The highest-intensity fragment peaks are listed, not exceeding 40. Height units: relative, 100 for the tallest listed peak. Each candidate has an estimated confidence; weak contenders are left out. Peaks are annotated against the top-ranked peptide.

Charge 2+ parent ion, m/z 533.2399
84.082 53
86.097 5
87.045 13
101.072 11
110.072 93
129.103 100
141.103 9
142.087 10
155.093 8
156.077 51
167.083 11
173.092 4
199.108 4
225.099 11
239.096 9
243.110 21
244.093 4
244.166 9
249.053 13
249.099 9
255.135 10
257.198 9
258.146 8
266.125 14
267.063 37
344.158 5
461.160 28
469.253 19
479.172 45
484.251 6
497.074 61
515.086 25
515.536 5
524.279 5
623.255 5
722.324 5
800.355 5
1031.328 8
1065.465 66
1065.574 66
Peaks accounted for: 156.077 y1+, 243.110 y2+, 344.158 y3+, 800.355 y7+, 266.125 b2+, 623.255 b5+, 722.324 b6+, 225.099 y2-H2O+, 249.099 b2-NH3+, 101.072 imm Q, 110.072 imm H
Peptide call: HQNENVTSH (very strong, 99%)
PTMs: none
Molecular formula: C42H64N16O17
Calculated monoisotopic mass: 1064.4635 Da
Mass error: +1.6 ppm
Backbone bonds with an ion: 5 of 8
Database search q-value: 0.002
Observed mass: 1064.465 Da
Order not fixed by the main ion series: H1-Q2, N3-N5

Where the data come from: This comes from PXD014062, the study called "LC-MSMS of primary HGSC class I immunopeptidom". Source species: Homo sapiens. The peptides were measured without protease digestion. Acquisition was done on Q Exactive HF.